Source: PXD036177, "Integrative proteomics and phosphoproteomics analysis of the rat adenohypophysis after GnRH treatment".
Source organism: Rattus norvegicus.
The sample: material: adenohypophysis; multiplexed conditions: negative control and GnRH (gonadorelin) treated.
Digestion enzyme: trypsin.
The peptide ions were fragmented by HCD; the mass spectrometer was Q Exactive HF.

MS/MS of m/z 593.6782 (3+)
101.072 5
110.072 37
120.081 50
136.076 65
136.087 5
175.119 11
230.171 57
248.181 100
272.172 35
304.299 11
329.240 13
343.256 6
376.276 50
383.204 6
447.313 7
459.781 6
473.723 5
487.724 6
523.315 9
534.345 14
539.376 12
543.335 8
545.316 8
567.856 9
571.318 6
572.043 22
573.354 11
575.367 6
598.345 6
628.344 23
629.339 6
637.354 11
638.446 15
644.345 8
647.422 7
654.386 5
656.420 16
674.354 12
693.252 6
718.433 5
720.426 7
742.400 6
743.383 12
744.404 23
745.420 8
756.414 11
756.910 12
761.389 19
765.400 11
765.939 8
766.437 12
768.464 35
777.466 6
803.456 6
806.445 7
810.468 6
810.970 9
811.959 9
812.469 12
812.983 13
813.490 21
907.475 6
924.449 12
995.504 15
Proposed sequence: (tmt)-VPIVFTQHGVAEPR
Estimated confidence: high, 99%
Modified residues: a TMT 6/10/11-plex tag on the N-terminus; Formula: C79[13C]4H132N21[15N]O21; Share of listed intensity explained: 30%; Backbone bonds with an ion: 9 of 13; Observed mass: 1778.013 Da; Order not shown by the fragments: P2-I3, F5-Q7, A11-E12
Labelled peaks: imm Q (101.072); imm H (110.072); imm F (120.081); y1 (175.119); tag ion (230.171); y2 (272.172); b1 (329.240); y7++ (383.204); b3 (539.376); y5 (571.318); y6 (628.344); b4 (638.446); b10++ (654.386); b12-H2O++ (745.420); y7 (765.400)